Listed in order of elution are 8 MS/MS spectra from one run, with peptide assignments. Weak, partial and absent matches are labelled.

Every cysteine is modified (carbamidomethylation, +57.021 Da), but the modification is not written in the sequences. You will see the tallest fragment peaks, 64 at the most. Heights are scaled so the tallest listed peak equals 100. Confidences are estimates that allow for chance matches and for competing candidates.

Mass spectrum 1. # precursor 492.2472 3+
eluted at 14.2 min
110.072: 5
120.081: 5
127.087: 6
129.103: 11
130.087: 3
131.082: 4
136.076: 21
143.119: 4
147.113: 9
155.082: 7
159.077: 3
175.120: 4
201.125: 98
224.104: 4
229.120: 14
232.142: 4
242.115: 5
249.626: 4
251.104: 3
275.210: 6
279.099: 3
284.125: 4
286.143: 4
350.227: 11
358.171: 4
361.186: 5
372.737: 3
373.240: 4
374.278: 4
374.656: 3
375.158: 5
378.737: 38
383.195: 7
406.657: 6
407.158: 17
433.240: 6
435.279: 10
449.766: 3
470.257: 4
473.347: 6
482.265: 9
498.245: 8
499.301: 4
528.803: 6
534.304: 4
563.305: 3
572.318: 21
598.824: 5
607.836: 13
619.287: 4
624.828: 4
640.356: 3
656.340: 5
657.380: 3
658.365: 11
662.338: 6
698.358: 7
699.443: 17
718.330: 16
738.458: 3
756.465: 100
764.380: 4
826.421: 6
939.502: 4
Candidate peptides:
  YDEKLQSLHEGR | 0.90
Modifications: none | Chemical formula: C63H99N19O22 | Explained intensity: 14% | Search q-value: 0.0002 | Residues whose order the peaks leave open: S7-L8
Assignments: 136.076 imm. Y; 498.245 y4; 698.358 y6; 826.421 y7; 598.824 y10^2; 361.186 y3; 656.340 y11^2; 110.072 imm. H; 249.626 y4^2; 470.257 y8^2; 175.120 y1; 534.304 y9^2; 232.142 y2; 939.502 y8; 279.099 b2; 251.104 a2
Likely interfering peptide: DIGPEVVKK (2+), giving 147.113 y1; 229.120 b2; 275.210 y2; 286.143 b3; 374.278 y3; 383.195 b4; 473.347 y4; 699.443 y6; 756.465 y7

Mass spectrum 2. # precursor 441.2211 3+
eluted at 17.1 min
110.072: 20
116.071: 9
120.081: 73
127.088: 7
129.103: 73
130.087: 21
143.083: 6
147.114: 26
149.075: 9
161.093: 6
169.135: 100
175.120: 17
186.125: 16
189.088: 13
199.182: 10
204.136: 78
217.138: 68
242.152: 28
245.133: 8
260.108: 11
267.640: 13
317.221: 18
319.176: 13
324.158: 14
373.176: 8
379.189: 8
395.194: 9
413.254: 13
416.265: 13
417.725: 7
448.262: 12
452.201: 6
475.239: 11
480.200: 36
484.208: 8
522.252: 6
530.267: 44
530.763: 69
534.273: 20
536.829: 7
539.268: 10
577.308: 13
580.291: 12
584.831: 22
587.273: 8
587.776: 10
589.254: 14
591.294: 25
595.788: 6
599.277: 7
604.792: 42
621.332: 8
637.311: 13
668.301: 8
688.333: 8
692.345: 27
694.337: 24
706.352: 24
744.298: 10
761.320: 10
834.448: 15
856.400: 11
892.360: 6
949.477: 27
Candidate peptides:
  LMQDKEEMIGK | 0.99
Modifications: none | Chemical formula: C55H96N14O19S2 | Explained intensity: 48% | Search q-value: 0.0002 | Residues whose order the peaks leave open: none
Assignments: 204.136 y2; 129.103 y1-18; 530.763 y9-17^2; 217.138 a2; 530.267 y9-18^2; 604.792 y10^2; 949.477 y8; 147.114 y1; 706.352 y6; 130.087 y1-17; 317.221 y3; 186.125 y2-18; 834.448 y7; 577.308 y5; 448.262 y4; 260.108 internal MQ; 475.239 y8^2; 856.400 b7-18; 539.268 y9^2; 245.133 b2; 688.333 y6-18; 373.176 b6^2; 417.725 y7^2; 595.788 y10-18^2
Likely interfering peptide: HGGGGGGFGGGGFGSR (3+), giving 175.120 y1; 319.176 y3; 480.200 b7; 580.291 y6; 637.311 y7; 694.337 y8

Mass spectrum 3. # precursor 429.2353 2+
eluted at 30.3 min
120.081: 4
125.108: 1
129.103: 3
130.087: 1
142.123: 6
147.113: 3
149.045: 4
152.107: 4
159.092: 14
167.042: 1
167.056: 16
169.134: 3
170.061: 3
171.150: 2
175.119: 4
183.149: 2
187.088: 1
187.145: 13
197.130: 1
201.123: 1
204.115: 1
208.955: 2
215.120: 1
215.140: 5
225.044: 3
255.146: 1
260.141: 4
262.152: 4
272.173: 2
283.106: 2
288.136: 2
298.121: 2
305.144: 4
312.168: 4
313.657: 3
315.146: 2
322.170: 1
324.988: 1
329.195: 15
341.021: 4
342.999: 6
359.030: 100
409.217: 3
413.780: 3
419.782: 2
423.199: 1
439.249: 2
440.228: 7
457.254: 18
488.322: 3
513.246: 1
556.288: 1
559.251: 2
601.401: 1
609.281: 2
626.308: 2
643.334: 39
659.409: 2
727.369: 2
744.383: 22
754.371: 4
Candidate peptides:
  LTWQGPR | 0.99
Modifications: none | Chemical formula: C39H60N12O10 | Explained intensity: 43% | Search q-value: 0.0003 | Residues whose order the peaks leave open: none
Assignments: 643.334 y5; 744.383 y6; 457.254 y4; 329.195 y3; 159.092 imm. W; 187.145 a2; 440.228 y4-17; 215.140 b2; 175.119 y1; 312.168 y3-17; 260.141 internal TW-28; 313.657 y5-17^2; 315.146 internal WQ; 272.173 y2; 626.308 y5-17; 288.136 internal TW; 197.130 b2-18; 255.146 y2-17; 322.170 y5^2

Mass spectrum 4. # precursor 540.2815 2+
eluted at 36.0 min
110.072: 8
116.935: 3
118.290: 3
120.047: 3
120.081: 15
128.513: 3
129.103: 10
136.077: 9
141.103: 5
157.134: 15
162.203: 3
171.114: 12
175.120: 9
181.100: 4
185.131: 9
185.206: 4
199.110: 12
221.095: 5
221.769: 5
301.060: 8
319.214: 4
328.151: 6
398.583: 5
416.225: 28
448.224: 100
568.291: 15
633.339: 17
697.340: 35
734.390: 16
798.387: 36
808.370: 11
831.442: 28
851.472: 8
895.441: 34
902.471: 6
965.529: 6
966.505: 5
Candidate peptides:
  IAPTEFVM(ox)R | 0.99
Modifications: oxidation on M8 | Chemical formula: C48H78N12O14S | Explained intensity: 77% | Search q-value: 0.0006 | Residues whose order the peaks leave open: I1-A2, F6-M8
Assignments: 448.224 y7^2; 798.387 y6; 697.340 y5; 895.441 y7; 831.442 y7-64; 416.225 y7-64^2; 633.339 y5-64; 734.390 y6-64; 568.291 y4; 157.134 a2; 120.081 imm. F; 199.110 internal PT; 171.114 internal PT-28; 185.131 b2; 175.120 y1; 328.151 internal PTE; 181.100 internal PT-18

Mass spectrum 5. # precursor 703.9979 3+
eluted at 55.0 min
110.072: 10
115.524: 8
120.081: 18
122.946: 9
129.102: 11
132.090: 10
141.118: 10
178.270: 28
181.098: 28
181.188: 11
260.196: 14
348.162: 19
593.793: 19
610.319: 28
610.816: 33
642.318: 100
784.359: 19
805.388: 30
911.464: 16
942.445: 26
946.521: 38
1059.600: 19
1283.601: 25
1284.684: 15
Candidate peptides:
  EPPNGNAFPPFHPGTM(ox)LDR | 0.60
  something else | 0.40
Assignments: 642.318 y11^2; 610.816 y11-64^2 M+1; 805.388 y7; 610.319 y11-64^2; 942.445 y8; 1283.601 y11; 593.793 y10^2; 120.081 imm. F; 110.072 imm. H

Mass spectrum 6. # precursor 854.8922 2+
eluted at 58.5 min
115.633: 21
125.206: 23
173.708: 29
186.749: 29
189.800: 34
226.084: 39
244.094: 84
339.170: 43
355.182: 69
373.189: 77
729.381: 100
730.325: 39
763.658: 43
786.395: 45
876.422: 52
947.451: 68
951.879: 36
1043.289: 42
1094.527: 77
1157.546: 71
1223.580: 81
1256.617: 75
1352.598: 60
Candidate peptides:
  ENIEEFAM(ox)GPEEAVK | 0.99
Modifications: oxidation on M8 | Chemical formula: C73H113N17O28S | Explained intensity: 49% | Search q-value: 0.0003 | Residues whose order the peaks leave open: E1-N2, G9-K15
Assignments: 729.381 y7; 244.094 b2; 1223.580 y11; 1094.527 y10; 947.451 y9; 1352.598 y12; 876.422 y8; 339.170 b3-18; 226.084 b2-18

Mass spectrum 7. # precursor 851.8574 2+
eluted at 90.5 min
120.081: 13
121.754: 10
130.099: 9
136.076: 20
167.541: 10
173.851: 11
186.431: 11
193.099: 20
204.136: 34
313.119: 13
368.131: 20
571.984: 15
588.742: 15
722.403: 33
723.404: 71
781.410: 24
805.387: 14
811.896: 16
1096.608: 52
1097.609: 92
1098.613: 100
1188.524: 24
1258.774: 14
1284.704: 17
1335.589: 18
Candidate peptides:
  GYM(ox)FDYEYDWIGK | 0.90
Modifications: oxidation on M3 | Chemical formula: C81H103N15O24S | Explained intensity: 22% | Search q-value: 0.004 | Residues whose order the peaks leave open: G1-M3, D5-I11, G12-K13
Assignments: 204.136 y2; 1188.524 y9; 136.076 imm. Y; 368.131 b3; 193.099 a2; 1335.589 y10; 120.081 imm. F

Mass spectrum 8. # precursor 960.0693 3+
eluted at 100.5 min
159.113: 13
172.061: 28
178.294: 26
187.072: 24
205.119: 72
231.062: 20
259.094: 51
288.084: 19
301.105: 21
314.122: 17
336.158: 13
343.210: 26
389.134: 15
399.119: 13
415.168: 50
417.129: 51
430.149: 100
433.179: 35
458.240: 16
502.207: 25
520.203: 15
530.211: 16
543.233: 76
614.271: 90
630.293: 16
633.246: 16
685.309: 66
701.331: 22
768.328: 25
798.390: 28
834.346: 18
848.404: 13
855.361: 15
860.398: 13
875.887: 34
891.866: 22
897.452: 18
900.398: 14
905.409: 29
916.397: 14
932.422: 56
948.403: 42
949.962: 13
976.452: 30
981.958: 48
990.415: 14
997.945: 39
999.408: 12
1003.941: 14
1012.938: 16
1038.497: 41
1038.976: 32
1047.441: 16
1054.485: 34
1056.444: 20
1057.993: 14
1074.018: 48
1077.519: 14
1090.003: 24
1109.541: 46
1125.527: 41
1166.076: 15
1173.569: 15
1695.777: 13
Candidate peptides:
  DDGELGGNFLHSFQNDNYSPSM(ox)TMSV | 0.75
  DDGELGGNFLHSFQNDNYSPSMTM(ox)SV | 0.15
Assignments (top candidate): 205.119 y2; 417.129 b4; 768.328 y7; 231.062 b2; 288.084 b3; 1047.441 b19-17^2; 530.211 b5; 389.134 a4; 855.361 y8; 336.158 y3; 399.119 b4-18

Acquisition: The sample originates from Homo sapiens. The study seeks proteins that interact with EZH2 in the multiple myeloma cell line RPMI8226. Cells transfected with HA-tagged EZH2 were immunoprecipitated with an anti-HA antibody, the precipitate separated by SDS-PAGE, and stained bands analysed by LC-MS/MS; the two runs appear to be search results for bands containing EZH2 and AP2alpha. The peptides result from digestion with trypsin. The spectra come from LTQ Orbitrap, and fragmentation was by HCD.